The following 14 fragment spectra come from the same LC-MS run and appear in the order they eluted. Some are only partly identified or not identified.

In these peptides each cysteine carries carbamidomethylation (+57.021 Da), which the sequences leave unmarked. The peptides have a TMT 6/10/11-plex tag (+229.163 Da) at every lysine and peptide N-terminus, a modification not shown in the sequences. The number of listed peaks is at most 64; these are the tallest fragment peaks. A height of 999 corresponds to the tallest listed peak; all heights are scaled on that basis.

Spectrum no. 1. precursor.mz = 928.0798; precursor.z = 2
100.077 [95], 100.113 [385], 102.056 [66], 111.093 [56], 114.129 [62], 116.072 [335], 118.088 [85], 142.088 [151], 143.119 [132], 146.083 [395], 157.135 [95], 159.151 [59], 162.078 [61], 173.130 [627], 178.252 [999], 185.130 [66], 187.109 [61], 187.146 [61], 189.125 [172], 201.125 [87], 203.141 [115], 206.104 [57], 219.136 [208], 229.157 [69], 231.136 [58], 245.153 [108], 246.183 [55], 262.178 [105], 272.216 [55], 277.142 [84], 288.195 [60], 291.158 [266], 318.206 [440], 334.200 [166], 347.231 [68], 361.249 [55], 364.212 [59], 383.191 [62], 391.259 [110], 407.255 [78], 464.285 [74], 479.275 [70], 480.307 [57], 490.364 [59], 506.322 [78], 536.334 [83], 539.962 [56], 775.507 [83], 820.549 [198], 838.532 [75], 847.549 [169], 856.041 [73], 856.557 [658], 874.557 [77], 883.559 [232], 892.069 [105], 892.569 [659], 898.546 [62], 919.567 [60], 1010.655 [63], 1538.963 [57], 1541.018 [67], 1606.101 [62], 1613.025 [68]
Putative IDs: no peptide assigned

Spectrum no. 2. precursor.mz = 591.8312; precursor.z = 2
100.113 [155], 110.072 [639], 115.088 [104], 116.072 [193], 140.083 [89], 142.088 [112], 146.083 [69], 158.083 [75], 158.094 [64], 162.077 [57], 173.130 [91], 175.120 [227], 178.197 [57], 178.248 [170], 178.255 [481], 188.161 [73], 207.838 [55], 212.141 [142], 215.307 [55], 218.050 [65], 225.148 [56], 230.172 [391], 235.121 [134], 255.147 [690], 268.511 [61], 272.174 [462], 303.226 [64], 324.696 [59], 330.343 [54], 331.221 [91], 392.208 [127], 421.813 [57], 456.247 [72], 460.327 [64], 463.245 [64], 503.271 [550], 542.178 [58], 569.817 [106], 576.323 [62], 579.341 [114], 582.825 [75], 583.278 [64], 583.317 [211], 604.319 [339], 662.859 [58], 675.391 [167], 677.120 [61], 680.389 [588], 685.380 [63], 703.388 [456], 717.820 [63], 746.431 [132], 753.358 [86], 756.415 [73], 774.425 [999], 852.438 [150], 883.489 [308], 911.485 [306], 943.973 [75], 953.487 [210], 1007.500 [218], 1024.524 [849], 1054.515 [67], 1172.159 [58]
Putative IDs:
  TGDTVAHPR, probability 90%
Matched intensity: 64%
Annotated peaks: 175.12: y1, 272.17: y2, 579.34: y5, 680.39: y6, 852.44: y8, 331.22: b1, 503.27: b3, 604.32: b4, 703.39: b5, 774.43: b6, 911.49: b7, 456.25: b7^2, 158.09: y1-NH3, 255.15: y2-NH3, 392.21: y3-NH3, 463.25: y4-NH3, 685.38: b5-H2O, 756.42: b6-H2O, 303.23: a1, 576.32: a4, 675.39: a5, 746.43: a6, 883.49: a7, 582.83: p-H2O^2, 583.32: p-NH3^2, 235.12: int HP, 110.07: imm H, 230.17: whole tag

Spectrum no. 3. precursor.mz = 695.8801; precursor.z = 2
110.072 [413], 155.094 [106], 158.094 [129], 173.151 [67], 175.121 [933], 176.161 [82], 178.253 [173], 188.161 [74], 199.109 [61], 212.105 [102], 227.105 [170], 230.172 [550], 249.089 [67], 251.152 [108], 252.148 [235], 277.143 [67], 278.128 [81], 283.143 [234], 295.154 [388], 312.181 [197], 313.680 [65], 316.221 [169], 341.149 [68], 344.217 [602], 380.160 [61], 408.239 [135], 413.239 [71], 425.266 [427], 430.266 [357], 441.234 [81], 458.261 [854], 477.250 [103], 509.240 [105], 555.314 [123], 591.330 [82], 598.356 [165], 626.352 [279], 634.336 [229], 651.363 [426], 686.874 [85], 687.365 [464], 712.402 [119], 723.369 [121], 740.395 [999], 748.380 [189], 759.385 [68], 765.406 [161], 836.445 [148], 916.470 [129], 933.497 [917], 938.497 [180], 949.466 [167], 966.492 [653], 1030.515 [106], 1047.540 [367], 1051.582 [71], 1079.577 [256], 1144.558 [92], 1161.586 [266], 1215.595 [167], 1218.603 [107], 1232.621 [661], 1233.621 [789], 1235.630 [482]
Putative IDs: unassigned

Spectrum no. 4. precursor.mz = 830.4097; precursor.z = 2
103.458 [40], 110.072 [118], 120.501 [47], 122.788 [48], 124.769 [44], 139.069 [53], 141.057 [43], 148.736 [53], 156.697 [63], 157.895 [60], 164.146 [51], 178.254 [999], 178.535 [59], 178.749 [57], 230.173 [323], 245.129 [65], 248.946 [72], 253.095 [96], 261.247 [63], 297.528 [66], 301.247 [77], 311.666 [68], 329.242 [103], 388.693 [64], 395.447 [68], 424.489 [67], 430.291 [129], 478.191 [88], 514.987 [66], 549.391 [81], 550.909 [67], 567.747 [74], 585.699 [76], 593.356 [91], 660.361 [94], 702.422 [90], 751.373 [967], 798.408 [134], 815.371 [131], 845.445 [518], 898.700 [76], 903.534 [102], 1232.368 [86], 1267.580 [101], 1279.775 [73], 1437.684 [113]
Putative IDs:
  VTYHDPCHM(ox)VR, probability 90%
Matched intensity: 45%
Annotated peaks: 815.37: y6, 329.24: b1, 430.29: b2, 593.36: b3, 845.45: b5, 751.37: y6-CH4SO, 1267.58: y10-CH4SO, 301.25: a1, 798.41: p-CH4SO^2, 110.07: imm H, 230.17: whole tag

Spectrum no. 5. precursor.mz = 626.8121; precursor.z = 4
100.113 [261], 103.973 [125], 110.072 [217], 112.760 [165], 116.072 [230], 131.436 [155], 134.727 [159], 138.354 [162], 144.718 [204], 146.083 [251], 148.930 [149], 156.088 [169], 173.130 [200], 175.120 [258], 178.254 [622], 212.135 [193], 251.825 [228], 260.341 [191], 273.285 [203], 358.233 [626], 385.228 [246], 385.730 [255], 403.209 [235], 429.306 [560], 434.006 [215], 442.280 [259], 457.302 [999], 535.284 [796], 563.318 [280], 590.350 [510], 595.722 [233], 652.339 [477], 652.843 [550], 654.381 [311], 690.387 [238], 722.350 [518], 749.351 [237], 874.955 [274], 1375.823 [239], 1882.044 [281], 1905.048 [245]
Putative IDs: unknown

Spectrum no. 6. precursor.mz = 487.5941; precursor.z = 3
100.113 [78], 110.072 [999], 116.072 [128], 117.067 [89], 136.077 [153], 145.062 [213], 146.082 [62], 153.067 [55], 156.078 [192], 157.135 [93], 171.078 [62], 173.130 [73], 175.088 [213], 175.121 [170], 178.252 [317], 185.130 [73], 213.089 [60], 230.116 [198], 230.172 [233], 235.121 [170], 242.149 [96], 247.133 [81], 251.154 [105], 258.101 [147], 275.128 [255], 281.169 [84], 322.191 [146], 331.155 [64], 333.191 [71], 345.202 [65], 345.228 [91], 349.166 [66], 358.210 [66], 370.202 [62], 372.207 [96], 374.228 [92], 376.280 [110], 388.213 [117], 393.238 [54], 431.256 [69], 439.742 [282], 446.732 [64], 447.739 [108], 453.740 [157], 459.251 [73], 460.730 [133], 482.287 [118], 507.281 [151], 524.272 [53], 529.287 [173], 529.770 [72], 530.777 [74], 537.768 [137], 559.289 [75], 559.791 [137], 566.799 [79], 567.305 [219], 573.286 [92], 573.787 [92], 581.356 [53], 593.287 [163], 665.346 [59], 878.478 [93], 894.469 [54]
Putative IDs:
  YNM(ox)PEVHAVR, probability 80%
Annotated peaks: 175.12: y1, 345.23: y3, 482.29: y4, 581.36: y5, 393.24: b1, 507.28: b2, 110.07: imm H, 136.08: imm Y, 230.17: whole tag

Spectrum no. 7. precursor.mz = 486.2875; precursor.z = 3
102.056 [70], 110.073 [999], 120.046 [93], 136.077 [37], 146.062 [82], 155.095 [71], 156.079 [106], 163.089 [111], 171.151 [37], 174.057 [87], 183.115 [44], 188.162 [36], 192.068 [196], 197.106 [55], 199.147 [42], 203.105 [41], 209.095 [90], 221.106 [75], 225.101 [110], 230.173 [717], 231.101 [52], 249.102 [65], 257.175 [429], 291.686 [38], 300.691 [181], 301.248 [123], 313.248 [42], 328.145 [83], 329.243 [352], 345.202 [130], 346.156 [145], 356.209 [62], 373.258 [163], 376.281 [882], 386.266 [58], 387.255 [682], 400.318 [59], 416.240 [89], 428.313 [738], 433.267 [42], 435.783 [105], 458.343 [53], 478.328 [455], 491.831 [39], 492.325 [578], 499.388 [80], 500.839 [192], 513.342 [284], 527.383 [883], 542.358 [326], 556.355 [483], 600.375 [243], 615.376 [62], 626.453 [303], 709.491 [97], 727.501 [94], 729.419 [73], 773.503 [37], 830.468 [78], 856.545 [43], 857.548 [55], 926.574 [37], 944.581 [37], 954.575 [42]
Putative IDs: no peptide assigned

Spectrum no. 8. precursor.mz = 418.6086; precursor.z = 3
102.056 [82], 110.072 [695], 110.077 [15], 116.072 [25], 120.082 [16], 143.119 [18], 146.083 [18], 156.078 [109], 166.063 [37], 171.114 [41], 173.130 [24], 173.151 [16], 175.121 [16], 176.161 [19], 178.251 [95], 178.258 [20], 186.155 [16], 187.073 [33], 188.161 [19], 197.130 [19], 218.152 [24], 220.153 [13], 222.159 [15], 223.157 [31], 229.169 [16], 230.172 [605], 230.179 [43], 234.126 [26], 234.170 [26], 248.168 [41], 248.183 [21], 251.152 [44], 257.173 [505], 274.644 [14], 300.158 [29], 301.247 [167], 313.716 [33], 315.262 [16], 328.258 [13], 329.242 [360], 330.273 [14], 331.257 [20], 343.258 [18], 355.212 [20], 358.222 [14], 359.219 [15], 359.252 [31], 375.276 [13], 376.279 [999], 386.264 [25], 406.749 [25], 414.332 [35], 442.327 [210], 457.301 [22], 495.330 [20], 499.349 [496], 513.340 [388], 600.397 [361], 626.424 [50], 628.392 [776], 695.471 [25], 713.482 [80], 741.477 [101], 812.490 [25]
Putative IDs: unidentified

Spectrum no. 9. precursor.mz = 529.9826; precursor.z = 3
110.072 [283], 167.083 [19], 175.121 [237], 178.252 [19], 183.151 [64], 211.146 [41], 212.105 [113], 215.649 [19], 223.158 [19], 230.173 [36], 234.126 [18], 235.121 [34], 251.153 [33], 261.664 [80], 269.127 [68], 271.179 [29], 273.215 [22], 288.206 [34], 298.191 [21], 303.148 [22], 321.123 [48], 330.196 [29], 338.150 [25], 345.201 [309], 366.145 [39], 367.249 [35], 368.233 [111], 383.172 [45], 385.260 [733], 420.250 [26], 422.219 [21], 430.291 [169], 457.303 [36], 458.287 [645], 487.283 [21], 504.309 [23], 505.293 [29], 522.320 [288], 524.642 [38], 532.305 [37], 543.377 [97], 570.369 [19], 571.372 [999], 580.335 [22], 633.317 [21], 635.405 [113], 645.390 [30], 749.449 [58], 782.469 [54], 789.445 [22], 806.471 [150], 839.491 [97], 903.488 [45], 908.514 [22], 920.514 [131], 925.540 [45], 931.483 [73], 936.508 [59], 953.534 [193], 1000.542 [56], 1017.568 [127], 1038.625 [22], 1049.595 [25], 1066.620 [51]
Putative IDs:
  DILPNGNLHPIR, probability 99%
Matched intensity: 91%
Annotated peaks: 175.12: y1, 288.21: y2, 385.26: y3, 522.32: y4, 261.66: y4^2, 635.41: y5, 749.45: y6, 806.47: y7, 920.51: y8, 1017.57: y9, 345.20: b1, 458.29: b2, 571.37: b3, 782.47: b5, 839.49: b6, 953.53: b7, 1066.62: b8, 271.18: y2-NH3, 367.25: y3-H2O, 368.23: y3-NH3, 504.31: y4-H2O, 505.29: y4-NH3, 789.45: y7-NH3, 903.49: y8-NH3, 1000.54: y9-NH3, 936.51: b7-NH3, 1049.60: b8-NH3, 430.29: a2, 543.38: a3, 925.54: a7, 1038.63: a8, 183.15: int LP-CO, 211.15: int LP, 212.11: int PN, 223.16: int LH-CO, 235.12: int HP, 251.15: int LH, 269.13: int PNG, 383.17: int PNGN, 422.22: int GNLH, 633.32: int PNGNLH, 110.07: imm H, 230.17: whole tag

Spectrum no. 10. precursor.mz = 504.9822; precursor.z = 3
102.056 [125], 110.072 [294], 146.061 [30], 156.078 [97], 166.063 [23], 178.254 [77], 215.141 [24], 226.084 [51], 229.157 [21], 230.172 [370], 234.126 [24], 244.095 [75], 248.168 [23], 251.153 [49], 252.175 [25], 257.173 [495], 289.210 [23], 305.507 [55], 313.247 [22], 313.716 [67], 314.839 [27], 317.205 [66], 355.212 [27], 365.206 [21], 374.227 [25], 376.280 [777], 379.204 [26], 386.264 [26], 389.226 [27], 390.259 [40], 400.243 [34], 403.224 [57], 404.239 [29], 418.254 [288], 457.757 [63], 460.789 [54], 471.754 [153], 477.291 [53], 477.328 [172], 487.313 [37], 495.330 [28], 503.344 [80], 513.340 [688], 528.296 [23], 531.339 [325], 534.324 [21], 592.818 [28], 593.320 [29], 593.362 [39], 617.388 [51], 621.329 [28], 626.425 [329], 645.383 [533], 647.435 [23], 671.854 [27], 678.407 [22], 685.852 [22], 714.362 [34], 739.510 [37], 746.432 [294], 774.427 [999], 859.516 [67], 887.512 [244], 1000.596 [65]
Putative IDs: no confident match

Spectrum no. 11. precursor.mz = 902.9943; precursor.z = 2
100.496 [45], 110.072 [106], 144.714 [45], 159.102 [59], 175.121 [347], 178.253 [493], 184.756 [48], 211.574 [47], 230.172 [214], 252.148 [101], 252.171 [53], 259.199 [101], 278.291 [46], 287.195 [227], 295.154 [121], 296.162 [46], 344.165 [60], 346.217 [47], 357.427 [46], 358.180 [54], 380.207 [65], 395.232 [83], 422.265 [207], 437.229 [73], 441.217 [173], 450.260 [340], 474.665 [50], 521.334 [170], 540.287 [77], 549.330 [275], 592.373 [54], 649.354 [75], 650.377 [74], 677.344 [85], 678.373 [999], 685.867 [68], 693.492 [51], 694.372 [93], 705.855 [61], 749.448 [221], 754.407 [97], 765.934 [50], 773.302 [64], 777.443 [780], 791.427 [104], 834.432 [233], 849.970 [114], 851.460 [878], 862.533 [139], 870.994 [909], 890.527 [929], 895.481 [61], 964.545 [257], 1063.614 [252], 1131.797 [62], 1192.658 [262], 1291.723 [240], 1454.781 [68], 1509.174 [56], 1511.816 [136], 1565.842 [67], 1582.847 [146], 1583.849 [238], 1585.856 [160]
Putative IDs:
  GYVEVLPPYM(ox)VHR, probability 99%
Matched intensity: 69%
Annotated peaks: 175.12: y1, 287.20: b1, 450.26: b2, 549.33: b3, 678.37: b4, 777.44: b5, 890.53: b6, 295.15: y2-NH3, 754.41: y6-CH4SO, 851.46: y7-CH4SO, 964.55: y8-CH4SO, 1063.61: y9-CH4SO, 1192.66: y10-CH4SO, 1291.72: y11-CH4SO, 259.20: a1, 422.27: a2, 521.33: a3, 650.38: a4, 749.45: a5, 862.53: a6, 870.99: p-CH4SO^2, 358.18: int PPY, 110.07: imm H, 230.17: whole tag

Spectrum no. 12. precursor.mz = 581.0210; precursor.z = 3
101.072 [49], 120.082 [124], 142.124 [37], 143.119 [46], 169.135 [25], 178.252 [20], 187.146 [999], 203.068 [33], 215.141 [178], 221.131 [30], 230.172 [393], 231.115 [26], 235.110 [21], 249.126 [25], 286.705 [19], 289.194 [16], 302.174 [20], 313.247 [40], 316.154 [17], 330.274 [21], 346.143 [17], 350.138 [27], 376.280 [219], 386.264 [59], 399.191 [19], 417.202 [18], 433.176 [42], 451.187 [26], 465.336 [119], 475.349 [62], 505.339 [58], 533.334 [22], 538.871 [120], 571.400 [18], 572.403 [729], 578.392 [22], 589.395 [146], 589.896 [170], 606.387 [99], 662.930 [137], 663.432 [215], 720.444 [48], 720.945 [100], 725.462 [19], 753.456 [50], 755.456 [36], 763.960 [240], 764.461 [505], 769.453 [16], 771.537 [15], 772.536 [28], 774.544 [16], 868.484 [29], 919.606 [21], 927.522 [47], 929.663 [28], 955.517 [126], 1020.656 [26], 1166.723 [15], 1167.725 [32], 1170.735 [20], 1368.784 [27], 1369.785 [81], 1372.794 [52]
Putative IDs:
  RFLRDDHPVK, probability 55%
Annotated peaks: 376.28: y1, 475.35: y2, 572.40: y3, 286.71: y3^2, 120.08: imm F, 230.17: whole tag

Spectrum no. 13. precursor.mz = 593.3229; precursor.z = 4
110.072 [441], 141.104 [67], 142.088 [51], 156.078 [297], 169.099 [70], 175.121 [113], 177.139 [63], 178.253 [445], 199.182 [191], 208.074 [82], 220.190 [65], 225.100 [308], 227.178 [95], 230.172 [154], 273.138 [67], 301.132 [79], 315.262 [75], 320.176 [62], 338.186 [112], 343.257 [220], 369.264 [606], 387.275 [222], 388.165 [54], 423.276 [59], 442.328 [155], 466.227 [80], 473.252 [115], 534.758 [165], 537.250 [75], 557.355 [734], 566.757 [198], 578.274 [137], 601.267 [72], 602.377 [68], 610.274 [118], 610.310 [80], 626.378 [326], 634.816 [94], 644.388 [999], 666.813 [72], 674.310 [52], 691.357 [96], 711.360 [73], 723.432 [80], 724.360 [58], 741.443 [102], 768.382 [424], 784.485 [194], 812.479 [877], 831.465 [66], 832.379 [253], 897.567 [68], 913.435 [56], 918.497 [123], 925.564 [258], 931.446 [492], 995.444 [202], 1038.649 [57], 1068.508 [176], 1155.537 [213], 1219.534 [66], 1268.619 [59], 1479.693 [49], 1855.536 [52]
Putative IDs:
  LVDSPAIILSHYGTHSM(ox)QR, probability 99%
Matched intensity: 78%
Annotated peaks: 175.12: y1, 537.25: y4, 674.31: y5, 832.38: y7, 995.44: y8, 566.76: y9^2, 1219.53: y10, 610.27: y10^2, 666.81: y11^2, 343.26: b1, 442.33: b2, 557.36: b3, 644.39: b4, 741.44: b5, 812.48: b6, 925.56: b7, 1038.65: b8, 473.25: y4-CH4SO, 610.31: y5-CH4SO, 711.36: y6-CH4SO, 768.38: y7-CH4SO, 931.45: y8-CH4SO, 1068.51: y9-CH4SO, 534.76: y9-CH4SO^2, 1155.54: y10-CH4SO, 578.27: y10-CH4SO^2, 601.27: y10-H2O^2, 1268.62: y11-CH4SO, 634.82: y11-CH4SO^2, 626.38: b4-H2O, 723.43: b5-H2O, 315.26: a1, 784.49: a6, 897.57: a7, 141.10: int PA-CO, 169.10: int PA, 199.18: int II-CO, 225.10: int SH, 227.18: int II, 273.14: int HY-CO, 301.13: int HY, 320.18: int LSH-H2O, 338.19: int LSH, 388.17: int SHY, 110.07: imm H, 230.17: whole tag

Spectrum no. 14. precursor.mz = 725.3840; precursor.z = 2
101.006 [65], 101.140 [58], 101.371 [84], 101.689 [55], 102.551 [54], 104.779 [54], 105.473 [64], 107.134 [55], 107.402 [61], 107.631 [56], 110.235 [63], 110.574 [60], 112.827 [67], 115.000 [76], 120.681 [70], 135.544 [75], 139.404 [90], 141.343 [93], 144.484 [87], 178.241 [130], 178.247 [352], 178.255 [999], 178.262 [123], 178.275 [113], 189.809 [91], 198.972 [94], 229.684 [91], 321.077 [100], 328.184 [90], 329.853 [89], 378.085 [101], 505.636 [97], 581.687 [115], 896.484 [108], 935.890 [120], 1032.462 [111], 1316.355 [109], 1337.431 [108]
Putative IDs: no reliable match

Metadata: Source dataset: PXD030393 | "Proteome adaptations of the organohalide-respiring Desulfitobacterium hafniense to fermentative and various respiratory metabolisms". The sample was sourced from Desulfitobacterium hafniense DCB-2. Experimental condition: strain: DCB-2; material: cells; extract: OFF-Gel peptide fraction; fraction: 10. The proteins had been digested by trypsin. Instrument: Orbitrap Fusion Lumos (fragmentation by HCD).